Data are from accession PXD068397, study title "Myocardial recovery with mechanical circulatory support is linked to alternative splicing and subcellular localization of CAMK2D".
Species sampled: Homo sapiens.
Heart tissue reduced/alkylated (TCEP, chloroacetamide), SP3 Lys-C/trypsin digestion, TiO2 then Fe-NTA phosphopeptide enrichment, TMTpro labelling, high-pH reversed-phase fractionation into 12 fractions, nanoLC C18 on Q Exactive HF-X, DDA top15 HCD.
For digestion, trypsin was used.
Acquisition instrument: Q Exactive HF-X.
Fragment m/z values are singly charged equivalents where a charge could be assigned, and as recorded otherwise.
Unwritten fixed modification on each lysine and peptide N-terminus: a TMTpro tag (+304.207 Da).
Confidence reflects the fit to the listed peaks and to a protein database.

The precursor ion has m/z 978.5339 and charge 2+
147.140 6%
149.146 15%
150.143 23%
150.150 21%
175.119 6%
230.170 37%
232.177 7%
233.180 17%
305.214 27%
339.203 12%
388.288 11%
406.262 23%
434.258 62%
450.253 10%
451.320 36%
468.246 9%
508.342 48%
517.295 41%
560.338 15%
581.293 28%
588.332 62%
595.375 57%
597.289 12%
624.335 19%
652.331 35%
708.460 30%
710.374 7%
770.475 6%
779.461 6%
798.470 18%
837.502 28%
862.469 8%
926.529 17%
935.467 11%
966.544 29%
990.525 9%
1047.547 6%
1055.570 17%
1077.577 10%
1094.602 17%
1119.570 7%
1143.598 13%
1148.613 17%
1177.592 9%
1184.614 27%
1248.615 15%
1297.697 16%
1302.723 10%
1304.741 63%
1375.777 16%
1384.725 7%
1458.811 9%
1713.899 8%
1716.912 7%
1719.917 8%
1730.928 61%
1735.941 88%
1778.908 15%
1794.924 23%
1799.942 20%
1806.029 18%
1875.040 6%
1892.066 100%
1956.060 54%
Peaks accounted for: intact tag 305.214; internal PLQ 339.203; a1 406.262; b1 434.258; y1 451.320; internal PLQE 468.246; y2 508.342; b2-CH4SO 517.295; b2 581.293; b3-CH4SO 588.332; y3 595.375; internal PLQEE 597.289; a3 624.335; b3 652.331; y4 708.460; internal PLQEEL 710.374; b5-CH4SO 798.470; y5 837.502; b5 862.469; b6-CH4SO 926.529; y6 966.544; b6 990.525; b7-CH4SO 1055.570; y7-NH3 1077.577; y7 1094.602; b7 1119.570; b8-CH4SO 1184.614; b8 1248.615; b9-CH4SO 1297.697; y9 1304.741; y10 1375.777; b10-CH4SO 1384.725; y11-CH4SO 1458.811; parent 1956.060
Peptide call: EM[Oxidation]APLQEELSGK
Confidence: 0.99
Mass error: +0.1 ppm
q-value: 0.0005
Source protein: FYVE and coiled-coil domain-containing protein 1 (FYCO1, Q9BQS8)
Protein positions: 451-462
Order not fixed by the main ion series: P4-L5